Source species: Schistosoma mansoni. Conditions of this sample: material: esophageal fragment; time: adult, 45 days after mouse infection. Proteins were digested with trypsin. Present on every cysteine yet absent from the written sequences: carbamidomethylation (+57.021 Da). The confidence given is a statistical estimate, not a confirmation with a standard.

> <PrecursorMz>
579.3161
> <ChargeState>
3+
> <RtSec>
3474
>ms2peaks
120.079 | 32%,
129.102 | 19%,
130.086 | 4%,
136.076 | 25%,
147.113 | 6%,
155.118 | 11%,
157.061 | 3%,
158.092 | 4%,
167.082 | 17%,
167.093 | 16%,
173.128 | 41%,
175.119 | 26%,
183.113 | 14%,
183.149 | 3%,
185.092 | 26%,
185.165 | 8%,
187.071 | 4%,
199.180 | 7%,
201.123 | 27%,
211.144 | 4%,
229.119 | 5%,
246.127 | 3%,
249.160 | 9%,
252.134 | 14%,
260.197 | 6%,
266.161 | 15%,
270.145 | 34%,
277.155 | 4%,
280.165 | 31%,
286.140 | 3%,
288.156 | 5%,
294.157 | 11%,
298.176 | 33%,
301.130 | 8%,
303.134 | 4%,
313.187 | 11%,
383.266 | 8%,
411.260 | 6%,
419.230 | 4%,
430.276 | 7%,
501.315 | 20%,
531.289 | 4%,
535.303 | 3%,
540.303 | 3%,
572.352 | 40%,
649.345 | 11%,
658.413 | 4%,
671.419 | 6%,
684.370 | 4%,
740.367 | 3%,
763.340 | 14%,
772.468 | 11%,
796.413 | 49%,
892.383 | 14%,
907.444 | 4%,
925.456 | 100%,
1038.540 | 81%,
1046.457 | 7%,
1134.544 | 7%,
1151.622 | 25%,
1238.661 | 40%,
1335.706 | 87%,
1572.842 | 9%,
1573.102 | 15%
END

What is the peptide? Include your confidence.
{"ISSIPSLIEFNTMKR": "90%"}

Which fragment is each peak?
imm. F 120.079
y1-NH3 158.092
int PS-H2O 167.082
a2 173.128
y1 175.119
b2-H2O 183.113
int IP-CO 183.149
int PS 185.092
b2 201.123
int IP 211.144
b3-H2O 270.145
int SIP-H2O 280.165
b3 288.156
int SIP 298.176
int IPSL 411.260
y4 535.303
int PSLIE 540.303
y5 649.345
y6 796.413
y7-H2O 907.444
y7 925.456
y8 1038.540
y9 1151.622
y10 1238.661
y11 1335.706

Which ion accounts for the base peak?
Peak m/z 925.456 -> y7: the last 7 residues (EFNTMKR), charge 1+.

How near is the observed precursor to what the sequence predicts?
The calculated value is m/z 579.3186, and the resulting error is -4.2 ppm.